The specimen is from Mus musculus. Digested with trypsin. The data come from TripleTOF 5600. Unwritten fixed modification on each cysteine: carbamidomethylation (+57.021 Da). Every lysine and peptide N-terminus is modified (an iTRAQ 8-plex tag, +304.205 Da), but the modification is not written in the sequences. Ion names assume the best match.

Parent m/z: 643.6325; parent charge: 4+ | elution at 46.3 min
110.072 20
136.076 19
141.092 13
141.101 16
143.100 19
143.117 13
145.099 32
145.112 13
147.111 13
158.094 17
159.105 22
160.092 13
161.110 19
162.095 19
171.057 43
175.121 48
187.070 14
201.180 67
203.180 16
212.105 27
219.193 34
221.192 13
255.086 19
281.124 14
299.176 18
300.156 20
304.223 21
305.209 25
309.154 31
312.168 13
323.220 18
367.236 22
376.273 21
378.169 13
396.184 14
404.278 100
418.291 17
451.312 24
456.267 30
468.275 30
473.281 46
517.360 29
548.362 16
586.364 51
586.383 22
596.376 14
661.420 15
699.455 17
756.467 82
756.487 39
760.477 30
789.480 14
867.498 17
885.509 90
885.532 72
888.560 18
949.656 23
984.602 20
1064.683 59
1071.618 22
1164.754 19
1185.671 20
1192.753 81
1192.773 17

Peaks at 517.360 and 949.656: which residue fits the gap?
A gap of 432.296 fits lysine (K) with an iTRAQ 8-plex tag, residue mass 432.300.

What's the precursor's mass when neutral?
Neutral mass = 4 × (m/z − 1.00728) = 2570.501 Da.

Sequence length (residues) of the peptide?
Length: 18 residues.

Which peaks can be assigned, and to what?
| m/z | ion |
|---|---|
| 175.12 | y1 |
| 473.28 | y4 |
| 586.36 | y5 |
| 699.46 | y6 |
| 756.47 | y7 |
| 885.51 | y8 |
| 984.60 | y9 |
| 1071.62 | y10 |
| 1185.67 | y11 |
| 404.28 | b1 |
| 517.36 | b2 |
| 949.66 | b3 |
| 1064.68 | b4 |
| 1192.75 | b5 |
| 158.09 | y1-NH3 |
| 867.50 | y8-H2O |
| 1164.75 | a5 |
| 187.07 | int EG |
| 300.16 | int EGL |
| 309.15 | int PPN |
| 396.18 | int PPNS |
| 305.21 | cleaved tag |

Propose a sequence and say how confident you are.
VLKDQPPNSVEGLLNALR, 99%